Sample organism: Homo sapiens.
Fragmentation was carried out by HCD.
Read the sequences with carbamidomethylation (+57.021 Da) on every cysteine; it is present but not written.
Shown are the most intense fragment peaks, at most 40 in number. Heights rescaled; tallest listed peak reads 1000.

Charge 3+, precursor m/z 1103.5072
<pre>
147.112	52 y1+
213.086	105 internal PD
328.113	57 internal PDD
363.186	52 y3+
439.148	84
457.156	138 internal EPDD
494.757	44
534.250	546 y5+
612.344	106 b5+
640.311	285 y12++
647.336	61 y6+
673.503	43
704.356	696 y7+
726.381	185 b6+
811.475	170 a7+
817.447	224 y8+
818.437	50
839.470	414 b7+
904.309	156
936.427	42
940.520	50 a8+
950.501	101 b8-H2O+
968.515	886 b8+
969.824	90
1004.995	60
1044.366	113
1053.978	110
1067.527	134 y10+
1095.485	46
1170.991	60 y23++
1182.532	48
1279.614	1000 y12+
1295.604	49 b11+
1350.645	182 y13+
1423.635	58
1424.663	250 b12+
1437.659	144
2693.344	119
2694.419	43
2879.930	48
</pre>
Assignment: ELRNVNIEPDDESSSGESAPDSYIGIGNSEK (99%)
Modifications: none
Elemental formula: C136H214N38O58
Calculated monoisotopic mass: 3307.4964 Da
Intensity explained: 82%
Cleavages seen: 15 of 30
Protein match: Sodium-coupled neutral amino acid transporter 4 (SLC38A4, Q969I6)
Precursor neutral mass: 3307.500 Da